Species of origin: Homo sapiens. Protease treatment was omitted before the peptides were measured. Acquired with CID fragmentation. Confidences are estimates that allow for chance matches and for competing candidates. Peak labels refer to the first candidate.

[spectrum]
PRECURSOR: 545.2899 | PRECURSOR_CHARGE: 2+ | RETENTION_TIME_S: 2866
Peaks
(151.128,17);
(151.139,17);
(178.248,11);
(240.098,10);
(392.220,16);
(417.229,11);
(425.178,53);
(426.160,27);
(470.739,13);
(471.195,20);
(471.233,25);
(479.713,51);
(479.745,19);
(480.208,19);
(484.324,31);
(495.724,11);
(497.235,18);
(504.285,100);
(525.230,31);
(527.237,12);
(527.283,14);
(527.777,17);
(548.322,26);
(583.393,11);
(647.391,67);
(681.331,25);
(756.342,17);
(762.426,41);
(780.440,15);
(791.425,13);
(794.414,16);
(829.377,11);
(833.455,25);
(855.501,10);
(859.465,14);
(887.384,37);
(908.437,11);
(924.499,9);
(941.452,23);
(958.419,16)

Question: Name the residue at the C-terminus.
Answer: Leucine or isoleucine (L/I)

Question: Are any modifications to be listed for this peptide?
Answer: Yes; oxidation on M8.

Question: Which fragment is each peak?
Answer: 240.10 b2-NH3, 392.22 y3, 417.23 y7 2+, 425.18 b4-H2O, 426.16 b4-NH3, 470.74 b8-H2O 2+, 471.23 b8-NH3 2+, 479.75 b8 2+, 484.32 y4-CH4SO, 525.23 b5-NH3, 548.32 y4, 583.39 y5-CH4SO, 647.39 y5, 681.33 b6-NH3, 762.43 y6, 794.41 b7-NH3, 833.46 y7, 941.45 b8-NH3

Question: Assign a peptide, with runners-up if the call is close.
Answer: QQADVRLM(+15.99)L
Chance of being right: 99%